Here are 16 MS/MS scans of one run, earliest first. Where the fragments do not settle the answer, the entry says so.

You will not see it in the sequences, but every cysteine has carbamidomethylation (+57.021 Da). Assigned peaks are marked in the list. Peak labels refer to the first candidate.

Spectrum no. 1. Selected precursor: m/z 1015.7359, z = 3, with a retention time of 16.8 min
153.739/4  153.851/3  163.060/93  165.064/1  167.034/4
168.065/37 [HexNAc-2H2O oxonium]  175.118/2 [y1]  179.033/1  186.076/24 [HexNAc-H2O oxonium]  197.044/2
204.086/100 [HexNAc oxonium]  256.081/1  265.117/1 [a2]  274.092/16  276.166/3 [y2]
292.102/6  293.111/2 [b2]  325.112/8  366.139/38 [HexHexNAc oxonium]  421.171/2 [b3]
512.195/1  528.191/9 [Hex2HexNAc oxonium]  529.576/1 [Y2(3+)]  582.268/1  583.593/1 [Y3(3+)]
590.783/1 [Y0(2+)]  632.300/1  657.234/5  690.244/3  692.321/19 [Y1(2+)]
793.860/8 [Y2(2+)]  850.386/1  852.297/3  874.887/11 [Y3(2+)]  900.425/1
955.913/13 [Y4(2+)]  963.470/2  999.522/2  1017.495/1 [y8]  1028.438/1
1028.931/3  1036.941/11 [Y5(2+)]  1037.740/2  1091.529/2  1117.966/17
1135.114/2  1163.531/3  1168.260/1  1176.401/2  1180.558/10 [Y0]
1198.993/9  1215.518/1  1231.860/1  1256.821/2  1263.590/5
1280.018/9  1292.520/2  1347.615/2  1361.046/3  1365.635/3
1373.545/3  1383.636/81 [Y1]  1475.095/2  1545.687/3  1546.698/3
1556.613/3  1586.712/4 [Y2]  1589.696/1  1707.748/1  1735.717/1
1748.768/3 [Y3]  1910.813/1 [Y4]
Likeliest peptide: YEQLQNETR carrying about 1865 Da of N-glycan of unsettled composition - 0.90

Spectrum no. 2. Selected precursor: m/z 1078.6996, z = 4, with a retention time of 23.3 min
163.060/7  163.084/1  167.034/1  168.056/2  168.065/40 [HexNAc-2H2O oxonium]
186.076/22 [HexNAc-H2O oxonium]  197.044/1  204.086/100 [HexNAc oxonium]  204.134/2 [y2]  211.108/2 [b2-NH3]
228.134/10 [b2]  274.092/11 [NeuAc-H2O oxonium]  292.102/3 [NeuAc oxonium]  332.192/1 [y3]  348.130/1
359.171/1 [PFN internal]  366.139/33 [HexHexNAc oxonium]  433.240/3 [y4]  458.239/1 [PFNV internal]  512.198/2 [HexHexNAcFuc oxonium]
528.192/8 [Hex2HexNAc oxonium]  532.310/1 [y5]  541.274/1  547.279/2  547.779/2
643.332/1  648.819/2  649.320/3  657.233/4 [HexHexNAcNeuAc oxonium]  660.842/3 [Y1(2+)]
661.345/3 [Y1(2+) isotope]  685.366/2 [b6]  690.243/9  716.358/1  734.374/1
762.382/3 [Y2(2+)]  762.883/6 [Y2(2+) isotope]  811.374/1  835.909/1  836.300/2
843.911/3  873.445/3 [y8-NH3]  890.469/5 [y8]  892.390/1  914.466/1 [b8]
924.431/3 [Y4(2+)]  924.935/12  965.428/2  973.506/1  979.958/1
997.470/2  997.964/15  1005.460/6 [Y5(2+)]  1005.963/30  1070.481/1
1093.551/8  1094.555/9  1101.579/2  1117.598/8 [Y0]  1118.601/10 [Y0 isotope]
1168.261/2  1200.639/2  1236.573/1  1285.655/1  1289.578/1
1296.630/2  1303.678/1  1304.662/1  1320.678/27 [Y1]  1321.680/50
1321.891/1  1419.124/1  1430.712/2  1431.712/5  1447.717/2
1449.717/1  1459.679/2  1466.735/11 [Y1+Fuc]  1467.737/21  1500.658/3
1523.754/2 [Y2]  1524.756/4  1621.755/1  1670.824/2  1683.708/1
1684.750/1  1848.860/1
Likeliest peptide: VQPFNVTQGK carrying about 3194 Da of N-glycan of unsettled composition - 0.90

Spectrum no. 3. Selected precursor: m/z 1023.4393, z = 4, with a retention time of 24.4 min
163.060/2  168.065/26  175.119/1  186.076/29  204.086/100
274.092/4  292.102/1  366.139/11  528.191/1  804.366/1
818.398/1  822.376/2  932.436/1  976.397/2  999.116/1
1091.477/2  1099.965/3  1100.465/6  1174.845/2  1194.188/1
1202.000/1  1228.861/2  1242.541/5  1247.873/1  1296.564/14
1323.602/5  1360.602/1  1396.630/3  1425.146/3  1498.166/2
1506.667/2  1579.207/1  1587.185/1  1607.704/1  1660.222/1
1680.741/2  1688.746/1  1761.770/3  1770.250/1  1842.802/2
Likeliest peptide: no peptide assigned

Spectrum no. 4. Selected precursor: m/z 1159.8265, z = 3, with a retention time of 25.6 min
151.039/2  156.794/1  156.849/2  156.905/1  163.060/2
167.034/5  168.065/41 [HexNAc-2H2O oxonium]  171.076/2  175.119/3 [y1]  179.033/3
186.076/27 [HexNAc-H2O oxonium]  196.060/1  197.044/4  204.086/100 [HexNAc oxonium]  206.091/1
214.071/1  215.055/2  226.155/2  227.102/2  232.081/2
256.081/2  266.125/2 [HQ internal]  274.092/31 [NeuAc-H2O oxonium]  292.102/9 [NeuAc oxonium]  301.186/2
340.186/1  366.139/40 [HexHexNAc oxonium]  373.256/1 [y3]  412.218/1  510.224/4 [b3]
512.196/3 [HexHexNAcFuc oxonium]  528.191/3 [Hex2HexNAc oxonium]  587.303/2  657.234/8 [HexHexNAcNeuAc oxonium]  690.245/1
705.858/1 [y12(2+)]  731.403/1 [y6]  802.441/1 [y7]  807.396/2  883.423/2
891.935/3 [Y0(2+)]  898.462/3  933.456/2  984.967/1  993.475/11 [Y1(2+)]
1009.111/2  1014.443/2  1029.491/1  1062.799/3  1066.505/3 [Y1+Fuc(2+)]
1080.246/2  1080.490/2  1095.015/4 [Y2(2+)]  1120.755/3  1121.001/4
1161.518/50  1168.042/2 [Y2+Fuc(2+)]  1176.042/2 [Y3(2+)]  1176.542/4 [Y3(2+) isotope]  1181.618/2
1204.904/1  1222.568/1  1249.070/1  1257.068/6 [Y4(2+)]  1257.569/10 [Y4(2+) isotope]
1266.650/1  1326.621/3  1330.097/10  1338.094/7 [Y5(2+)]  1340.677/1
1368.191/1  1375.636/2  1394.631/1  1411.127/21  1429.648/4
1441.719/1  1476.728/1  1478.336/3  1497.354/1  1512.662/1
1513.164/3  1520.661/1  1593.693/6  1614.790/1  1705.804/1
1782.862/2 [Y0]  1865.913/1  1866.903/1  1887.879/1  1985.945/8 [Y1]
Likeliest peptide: WWHQQTN(HexNAc3Hex4Fuc1NeuAc1)ATQEVVR - 0.90

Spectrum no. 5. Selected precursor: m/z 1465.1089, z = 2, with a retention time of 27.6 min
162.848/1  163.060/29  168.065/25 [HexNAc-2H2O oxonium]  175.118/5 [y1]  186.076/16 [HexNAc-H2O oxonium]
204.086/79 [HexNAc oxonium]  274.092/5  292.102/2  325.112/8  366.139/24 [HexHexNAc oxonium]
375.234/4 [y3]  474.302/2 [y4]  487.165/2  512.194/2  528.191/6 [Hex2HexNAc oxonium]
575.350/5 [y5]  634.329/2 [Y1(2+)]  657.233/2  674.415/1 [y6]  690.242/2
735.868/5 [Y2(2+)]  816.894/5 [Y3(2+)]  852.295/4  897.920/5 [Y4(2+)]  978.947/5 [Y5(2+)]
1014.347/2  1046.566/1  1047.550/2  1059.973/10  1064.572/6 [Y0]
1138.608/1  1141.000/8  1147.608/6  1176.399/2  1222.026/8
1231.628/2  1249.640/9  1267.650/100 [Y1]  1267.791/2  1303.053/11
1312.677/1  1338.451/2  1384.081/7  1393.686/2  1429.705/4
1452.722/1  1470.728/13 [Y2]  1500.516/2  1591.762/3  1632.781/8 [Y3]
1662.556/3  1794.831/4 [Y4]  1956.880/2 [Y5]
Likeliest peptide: EFNVTVTVR carrying about 1865 Da of N-glycan of unsettled composition - 0.90

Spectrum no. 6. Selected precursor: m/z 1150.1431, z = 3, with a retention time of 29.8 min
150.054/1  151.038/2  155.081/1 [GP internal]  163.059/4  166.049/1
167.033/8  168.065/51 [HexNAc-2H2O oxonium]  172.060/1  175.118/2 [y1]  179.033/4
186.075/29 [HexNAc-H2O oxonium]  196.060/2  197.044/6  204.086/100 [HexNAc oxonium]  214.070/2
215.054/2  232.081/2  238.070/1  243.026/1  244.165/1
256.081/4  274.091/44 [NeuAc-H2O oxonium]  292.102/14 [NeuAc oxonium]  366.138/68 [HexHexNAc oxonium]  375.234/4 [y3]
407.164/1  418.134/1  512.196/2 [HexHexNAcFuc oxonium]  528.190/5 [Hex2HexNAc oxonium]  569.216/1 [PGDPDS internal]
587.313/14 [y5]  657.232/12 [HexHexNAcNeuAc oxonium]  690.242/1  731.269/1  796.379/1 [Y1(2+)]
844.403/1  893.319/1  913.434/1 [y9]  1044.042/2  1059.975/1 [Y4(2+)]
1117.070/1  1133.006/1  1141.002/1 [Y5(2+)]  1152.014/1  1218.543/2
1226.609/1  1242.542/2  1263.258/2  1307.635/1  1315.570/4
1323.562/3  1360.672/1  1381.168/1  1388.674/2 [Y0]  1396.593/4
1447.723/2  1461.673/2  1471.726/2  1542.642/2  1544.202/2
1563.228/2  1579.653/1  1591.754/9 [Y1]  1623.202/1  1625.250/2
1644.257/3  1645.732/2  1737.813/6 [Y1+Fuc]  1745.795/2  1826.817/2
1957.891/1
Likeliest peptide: LN(HexNAc4Hex5Fuc1NeuAc1)FTGPGDPDSIR - 0.90

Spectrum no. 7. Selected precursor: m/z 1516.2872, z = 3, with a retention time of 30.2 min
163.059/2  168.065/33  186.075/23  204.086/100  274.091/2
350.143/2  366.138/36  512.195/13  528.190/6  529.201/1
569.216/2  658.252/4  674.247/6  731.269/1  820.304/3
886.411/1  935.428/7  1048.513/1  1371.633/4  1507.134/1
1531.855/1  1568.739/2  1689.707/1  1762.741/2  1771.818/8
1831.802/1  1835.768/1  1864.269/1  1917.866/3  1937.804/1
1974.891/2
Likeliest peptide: no confident match

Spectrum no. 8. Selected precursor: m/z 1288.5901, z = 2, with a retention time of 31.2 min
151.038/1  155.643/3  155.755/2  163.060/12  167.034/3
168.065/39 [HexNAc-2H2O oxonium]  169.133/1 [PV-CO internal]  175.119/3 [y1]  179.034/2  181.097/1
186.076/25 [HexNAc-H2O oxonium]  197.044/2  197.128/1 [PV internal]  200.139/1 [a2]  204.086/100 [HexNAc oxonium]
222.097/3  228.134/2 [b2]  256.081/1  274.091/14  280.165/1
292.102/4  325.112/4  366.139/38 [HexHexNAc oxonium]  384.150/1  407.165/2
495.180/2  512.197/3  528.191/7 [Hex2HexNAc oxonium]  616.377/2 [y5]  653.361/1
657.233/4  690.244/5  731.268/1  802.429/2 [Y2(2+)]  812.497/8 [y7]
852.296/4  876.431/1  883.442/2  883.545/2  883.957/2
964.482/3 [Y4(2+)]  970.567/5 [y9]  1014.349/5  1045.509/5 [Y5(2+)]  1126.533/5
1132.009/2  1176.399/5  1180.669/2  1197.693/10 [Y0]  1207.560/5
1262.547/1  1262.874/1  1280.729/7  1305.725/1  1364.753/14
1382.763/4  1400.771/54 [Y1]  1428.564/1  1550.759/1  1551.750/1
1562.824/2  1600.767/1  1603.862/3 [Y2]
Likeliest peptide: NLSAPVTLNLR, glycosylated (about 1378 Da of glycan, composition uncertain) - 0.90

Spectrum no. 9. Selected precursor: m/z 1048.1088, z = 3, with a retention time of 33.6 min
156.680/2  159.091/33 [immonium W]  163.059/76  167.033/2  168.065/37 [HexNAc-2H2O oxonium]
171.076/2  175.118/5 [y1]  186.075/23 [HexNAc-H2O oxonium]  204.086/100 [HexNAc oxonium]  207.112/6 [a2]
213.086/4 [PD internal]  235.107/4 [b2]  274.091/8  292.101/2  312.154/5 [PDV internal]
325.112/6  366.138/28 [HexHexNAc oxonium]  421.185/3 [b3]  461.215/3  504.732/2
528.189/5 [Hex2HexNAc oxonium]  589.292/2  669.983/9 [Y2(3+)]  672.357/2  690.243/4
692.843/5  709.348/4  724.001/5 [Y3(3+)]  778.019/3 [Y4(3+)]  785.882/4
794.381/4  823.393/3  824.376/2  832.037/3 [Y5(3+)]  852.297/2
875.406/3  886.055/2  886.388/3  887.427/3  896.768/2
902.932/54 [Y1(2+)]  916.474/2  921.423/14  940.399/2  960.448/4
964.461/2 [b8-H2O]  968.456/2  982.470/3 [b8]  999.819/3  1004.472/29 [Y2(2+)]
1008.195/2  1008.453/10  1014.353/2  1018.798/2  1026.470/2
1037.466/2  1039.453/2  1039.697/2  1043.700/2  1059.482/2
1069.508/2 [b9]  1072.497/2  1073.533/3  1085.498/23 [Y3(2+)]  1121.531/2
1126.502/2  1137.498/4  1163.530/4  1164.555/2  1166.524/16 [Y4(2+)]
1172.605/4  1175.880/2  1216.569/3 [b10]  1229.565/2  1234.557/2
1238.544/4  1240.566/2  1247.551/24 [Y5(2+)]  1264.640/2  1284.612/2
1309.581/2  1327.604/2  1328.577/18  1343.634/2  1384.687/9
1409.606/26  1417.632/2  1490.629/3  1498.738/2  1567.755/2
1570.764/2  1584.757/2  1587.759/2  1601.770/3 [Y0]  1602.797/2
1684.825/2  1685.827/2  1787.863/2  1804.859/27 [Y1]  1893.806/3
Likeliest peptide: AYWPDVIHSFPNR, glycosylated (about 1541 Da of glycan, composition uncertain) - 0.90

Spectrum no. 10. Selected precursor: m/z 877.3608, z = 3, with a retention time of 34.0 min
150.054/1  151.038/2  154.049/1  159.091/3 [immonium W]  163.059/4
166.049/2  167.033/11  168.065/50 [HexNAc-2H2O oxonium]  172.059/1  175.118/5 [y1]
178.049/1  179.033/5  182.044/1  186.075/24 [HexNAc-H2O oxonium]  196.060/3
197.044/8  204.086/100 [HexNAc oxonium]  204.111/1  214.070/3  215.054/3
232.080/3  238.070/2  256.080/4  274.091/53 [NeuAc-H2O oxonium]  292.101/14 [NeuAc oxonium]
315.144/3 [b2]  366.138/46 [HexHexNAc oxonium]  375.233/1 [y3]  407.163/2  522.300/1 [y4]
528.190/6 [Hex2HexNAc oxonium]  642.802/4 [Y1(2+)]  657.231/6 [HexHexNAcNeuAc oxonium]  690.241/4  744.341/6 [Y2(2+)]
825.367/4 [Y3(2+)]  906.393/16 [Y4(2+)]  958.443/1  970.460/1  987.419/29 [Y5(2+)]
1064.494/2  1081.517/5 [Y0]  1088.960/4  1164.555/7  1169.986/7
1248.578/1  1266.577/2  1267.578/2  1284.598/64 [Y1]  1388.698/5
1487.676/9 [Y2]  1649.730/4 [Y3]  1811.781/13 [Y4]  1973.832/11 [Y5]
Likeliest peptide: WQMN(HexNAc3Hex4NeuAc1)FTVR - 0.90

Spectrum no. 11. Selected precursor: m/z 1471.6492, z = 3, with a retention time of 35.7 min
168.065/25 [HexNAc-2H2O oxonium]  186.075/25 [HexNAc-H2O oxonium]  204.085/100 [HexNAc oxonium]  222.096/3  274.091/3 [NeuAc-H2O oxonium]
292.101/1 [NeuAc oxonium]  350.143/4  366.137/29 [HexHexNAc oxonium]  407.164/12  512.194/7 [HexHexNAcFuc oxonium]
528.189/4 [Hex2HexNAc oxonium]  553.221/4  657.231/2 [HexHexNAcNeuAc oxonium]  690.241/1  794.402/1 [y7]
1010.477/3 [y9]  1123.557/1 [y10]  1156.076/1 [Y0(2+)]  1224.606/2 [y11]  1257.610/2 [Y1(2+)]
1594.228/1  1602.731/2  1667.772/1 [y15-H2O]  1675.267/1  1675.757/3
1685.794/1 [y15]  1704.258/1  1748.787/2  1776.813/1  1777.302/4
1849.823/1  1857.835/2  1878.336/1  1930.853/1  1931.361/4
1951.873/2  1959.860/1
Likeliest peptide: VLLGN(HexNAc5Hex4Fuc1NeuAc1)ESCTLTLSESTMNTLK selected as M+1 - 0.90

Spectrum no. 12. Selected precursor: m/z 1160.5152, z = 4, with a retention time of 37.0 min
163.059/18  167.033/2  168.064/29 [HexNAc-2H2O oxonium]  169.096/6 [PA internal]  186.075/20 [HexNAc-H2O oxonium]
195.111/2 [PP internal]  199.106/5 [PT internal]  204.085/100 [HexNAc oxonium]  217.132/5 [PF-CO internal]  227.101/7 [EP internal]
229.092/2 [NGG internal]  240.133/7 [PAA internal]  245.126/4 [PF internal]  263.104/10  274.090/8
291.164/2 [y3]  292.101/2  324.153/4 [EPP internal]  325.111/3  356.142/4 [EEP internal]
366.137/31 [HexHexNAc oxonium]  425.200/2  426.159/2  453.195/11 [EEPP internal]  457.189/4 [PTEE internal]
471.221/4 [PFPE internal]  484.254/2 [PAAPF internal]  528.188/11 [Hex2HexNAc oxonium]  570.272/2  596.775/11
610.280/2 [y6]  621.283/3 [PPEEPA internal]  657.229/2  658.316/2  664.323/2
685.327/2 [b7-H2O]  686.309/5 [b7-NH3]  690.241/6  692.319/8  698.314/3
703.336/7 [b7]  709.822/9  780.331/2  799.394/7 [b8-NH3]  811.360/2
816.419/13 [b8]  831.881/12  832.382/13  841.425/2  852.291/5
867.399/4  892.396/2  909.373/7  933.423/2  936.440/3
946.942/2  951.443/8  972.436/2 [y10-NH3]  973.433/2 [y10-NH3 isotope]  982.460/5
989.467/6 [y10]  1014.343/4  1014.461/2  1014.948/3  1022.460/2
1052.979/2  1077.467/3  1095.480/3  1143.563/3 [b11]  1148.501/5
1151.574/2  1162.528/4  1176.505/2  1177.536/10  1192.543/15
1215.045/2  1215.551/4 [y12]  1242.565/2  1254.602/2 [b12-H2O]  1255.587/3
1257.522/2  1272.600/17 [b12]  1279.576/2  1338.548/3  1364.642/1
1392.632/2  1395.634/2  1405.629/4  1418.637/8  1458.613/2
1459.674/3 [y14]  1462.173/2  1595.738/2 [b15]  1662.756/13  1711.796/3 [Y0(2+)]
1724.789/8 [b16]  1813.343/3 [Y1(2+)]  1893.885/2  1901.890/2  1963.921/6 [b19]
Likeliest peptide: FLDNGGVLPTEEPPEEPAAPFPEPPANSTMGSK with an N-glycan of about 1216 Da, composition not settled - 0.90

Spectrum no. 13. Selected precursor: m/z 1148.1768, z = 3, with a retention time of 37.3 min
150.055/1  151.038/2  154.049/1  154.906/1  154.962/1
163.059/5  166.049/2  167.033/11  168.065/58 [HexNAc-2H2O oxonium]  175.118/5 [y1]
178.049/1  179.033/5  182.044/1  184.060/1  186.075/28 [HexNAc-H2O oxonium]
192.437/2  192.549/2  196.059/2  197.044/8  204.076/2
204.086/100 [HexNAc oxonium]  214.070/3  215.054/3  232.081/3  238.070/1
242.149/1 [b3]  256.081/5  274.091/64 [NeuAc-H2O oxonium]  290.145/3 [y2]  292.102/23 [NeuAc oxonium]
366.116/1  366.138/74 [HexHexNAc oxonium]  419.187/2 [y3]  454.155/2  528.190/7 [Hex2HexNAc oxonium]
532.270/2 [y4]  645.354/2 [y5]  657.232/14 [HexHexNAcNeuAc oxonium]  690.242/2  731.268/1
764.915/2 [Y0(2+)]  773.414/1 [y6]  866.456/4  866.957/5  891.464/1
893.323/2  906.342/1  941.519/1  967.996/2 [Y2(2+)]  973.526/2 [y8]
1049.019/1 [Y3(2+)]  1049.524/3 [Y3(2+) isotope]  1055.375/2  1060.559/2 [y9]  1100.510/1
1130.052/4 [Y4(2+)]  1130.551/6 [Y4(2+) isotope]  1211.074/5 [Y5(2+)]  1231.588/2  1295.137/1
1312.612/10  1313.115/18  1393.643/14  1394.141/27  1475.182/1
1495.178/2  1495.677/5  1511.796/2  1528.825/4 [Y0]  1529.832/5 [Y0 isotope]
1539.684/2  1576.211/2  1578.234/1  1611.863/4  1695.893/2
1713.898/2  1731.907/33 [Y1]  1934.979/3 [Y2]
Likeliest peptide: LGALN(HexNAc4Hex5NeuAc1)SSLQLLEDR - 0.90

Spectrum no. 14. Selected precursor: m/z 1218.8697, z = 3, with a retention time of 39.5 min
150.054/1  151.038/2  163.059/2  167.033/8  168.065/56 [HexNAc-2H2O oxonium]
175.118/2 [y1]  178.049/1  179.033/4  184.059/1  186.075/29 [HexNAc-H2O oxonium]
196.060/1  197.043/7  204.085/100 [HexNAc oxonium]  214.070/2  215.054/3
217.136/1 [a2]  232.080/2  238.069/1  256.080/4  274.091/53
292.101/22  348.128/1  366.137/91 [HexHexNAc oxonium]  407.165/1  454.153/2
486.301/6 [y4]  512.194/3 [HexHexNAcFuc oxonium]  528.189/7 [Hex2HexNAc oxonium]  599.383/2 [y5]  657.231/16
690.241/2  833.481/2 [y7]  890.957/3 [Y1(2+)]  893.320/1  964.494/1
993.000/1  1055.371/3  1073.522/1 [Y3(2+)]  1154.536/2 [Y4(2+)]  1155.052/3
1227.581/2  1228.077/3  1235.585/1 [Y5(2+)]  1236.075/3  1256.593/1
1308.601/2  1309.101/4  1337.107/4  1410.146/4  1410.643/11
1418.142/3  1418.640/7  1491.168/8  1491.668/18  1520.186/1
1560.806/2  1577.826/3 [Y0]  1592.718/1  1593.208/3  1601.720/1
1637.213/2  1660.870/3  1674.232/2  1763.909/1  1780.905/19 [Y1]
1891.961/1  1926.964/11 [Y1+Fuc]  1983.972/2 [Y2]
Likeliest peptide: MIENGSLSFLPTLR, glycosylated (about 2077 Da of glycan, composition uncertain) - 0.90

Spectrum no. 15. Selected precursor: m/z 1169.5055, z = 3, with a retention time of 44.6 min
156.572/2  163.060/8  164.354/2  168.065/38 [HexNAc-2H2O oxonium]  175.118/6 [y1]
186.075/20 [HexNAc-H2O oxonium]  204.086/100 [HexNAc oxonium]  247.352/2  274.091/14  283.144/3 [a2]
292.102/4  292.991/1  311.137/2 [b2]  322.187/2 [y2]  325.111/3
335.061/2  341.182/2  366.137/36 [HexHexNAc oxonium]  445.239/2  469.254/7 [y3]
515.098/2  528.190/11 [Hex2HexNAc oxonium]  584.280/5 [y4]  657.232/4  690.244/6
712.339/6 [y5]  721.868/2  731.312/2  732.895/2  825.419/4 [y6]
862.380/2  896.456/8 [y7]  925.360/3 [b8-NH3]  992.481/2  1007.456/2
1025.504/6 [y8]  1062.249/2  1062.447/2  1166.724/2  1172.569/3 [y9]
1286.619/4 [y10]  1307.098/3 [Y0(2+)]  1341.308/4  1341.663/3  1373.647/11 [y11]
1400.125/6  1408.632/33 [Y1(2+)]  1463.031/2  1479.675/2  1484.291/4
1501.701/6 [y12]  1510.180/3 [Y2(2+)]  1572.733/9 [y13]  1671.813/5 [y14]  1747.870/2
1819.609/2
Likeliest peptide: FYATNDTEVAQSNFEALQDFFR plus an N-glycan near 892 Da; its composition is open, taking the precursor as the M+1 isotope peak - 0.90

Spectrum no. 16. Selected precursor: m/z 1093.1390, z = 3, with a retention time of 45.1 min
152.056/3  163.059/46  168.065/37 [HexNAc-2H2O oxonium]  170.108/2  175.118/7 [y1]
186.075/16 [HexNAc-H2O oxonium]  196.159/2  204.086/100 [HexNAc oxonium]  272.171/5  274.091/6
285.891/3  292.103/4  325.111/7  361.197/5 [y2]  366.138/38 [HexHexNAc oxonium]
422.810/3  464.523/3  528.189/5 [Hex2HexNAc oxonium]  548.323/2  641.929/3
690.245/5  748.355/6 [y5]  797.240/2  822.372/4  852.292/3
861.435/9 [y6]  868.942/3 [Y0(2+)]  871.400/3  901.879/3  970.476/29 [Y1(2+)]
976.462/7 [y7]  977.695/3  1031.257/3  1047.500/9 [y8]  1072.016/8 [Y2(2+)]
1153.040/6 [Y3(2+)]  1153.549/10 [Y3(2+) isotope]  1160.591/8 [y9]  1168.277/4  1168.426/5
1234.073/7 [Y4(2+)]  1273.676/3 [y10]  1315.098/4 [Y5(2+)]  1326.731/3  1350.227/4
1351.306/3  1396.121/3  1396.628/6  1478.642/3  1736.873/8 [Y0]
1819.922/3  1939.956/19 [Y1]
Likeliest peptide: VNYSLLADICNLWR plus an N-glycan near 1541 Da; its composition is open - 0.90

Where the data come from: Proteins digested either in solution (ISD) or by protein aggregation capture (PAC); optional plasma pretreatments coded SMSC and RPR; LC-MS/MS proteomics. Cleaved with trypsin. The technique used to fragment the peptides was HCD.